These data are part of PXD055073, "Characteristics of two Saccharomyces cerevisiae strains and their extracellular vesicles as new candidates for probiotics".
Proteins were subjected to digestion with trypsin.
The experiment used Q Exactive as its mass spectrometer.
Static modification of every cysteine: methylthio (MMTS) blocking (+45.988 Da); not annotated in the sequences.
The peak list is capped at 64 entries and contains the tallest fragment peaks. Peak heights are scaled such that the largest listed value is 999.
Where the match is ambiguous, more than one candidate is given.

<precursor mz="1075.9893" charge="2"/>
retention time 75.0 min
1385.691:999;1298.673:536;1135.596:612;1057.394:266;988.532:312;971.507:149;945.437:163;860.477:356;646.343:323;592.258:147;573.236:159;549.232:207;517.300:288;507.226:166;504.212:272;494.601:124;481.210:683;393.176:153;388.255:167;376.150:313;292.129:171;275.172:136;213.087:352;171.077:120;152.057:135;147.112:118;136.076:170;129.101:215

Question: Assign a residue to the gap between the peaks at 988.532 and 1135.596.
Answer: With a residue mass of 147.068, phenylalanine (F) matches the gap of 147.064.

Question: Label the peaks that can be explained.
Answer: 129.101 -> y1-H2O, 136.076 -> Y immonium, 147.112 -> y1, 213.087 -> int(PD), 275.172 -> y2, 292.129 -> int(YQ), 376.150 -> int(PDY), 388.255 -> y3, 504.212 -> int(PDYQ), 517.300 -> y4, 646.343 -> y5, 860.477 -> y7, 971.507 -> y8-NH3, 988.532 -> y8, 1135.596 -> y9, 1298.673 -> y10, 1385.691 -> y11

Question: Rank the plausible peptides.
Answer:
1. LCPDYQSYFQTIEELQK - 0.99

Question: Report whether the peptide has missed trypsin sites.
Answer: Missed sites: 0.